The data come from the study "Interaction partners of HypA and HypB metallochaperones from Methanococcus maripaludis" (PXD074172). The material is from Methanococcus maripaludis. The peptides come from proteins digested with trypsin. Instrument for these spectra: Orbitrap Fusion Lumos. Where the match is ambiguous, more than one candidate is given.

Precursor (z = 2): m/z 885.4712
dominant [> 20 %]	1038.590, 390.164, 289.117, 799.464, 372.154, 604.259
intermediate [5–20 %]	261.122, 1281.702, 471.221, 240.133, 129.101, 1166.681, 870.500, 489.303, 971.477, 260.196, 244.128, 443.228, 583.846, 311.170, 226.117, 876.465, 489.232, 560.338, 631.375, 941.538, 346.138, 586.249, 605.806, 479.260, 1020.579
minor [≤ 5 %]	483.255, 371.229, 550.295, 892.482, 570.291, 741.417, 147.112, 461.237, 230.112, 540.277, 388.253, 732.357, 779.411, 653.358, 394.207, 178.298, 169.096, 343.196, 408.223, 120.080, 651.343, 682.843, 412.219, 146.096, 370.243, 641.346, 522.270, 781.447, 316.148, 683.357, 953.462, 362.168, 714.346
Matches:
* [Delta:H(2)C(2)]-FDTVDKPAAPAAATQLK [strong, 85%]
* none of these [very weak, 15%]
Modifications: an acetaldehyde adduct on the N-terminus; Calculated monoisotopic mass: 1768.9359 Da; Intensity explained: 90%; Bond coverage: 14 of 16; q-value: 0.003; Protein: S-layer protein (slp, Q6M088); Location: 325-341; Protein's organism: Methanococcus maripaludis; Residues the ladder does not order: F1-D2, P10-A11
Peak assignments: 120.080 (imm(F)), 129.101 (y1-H2O), 146.096 (a1), 147.112 (y1), 169.096 (int PA), 230.112 (int TQ), 240.133 (int PAA), 244.128 (int DK), 260.196 (y2), 261.122 (a2), 289.117 (b2), 311.170 (int AAPA), 316.148 (int DTV), 343.196 (int VDK), 362.168 (a3), 370.243 (y3-H2O), 371.229 (y3-NH3), 372.154 (b3-H2O), 388.253 (y3), 390.164 (b3), 408.223 (int PAAPA), 412.219 (int DKPA), 461.237 (a4), 471.221 (b4-H2O), 479.260 (int PAAPAA), 489.232 (b4), 489.303 (y4), 540.277 (int PAAATQ), 560.338 (y5), 570.291 (b11^2+), 583.846 (y12^2+), 586.249 (b5-H2O), 604.259 (b5), 605.806 (b12^2+), 631.375 (y6), 682.843 (b14-H2O^2+), 714.346 (b6-H2O), 732.357 (b6), 741.417 (y15^2+), 781.447 (y8-H2O), 799.464 (y8), 870.500 (y9), 876.465 (precursor-H2O^2+), 941.538 (y10), 953.462 (b9-H2O), 971.477 (b9), 1020.579 (y11-H2O), 1038.590 (y11), 1166.681 (y12), 1281.702 (y13)